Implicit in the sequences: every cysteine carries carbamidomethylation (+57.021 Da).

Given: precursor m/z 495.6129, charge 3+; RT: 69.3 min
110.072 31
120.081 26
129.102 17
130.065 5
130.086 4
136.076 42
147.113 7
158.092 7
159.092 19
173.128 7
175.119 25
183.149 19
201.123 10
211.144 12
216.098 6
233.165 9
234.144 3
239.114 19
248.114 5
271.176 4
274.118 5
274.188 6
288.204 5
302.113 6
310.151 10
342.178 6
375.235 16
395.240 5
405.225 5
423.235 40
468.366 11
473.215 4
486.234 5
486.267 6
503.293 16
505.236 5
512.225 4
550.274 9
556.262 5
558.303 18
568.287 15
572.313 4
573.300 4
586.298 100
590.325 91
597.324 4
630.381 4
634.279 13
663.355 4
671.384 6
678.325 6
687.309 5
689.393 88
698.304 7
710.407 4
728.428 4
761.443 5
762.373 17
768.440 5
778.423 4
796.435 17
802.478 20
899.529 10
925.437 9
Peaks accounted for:
mz,ion
110.07,imm. H
136.08,imm. Y
158.09,y1-17
173.13,internal SL-28
175.12,y1
183.15,internal PL-28
201.12,internal SL
211.14,internal PL
216.10,internal SQ
239.11,b2
271.18,y2-17
288.20,y2
310.15,b3
342.18,b6^2
375.24,y3
395.24,a4
405.23,b4-18
423.24,b4
486.27,y4-17
503.29,y4
558.30,a5
568.29,b5-18
572.31,y5-18
573.30,y5-17
586.30,b5
590.33,y5
671.38,y6-18
689.39,y6
768.44,a7
778.42,b7-18
796.44,b7
802.48,y7
899.53,y8
Sequence: HTALYPLVSQSLR (99%)
Formula: C67H109N19O19
Calculated mass: 1483.8147 Da
Intensity explained: 74%
Cleavages seen: 11 of 12
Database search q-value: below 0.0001
Protein: peptidylprolyl isomerase (aip, A0A8C4IUP7)
Position in protein: 95-107
Protein's organism: Dicentrarchus labrax
Neutral mass: 1483.817 Da
Residues whose order the peaks leave open: H1-T2

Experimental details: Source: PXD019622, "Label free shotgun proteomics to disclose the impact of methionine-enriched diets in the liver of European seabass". The sample originates from Dicentrarchus labrax. Conditions of this sample: material: liver; time: 85 days of feeding. Proteolytic enzyme: trypsin. The instrument was Q Exactive.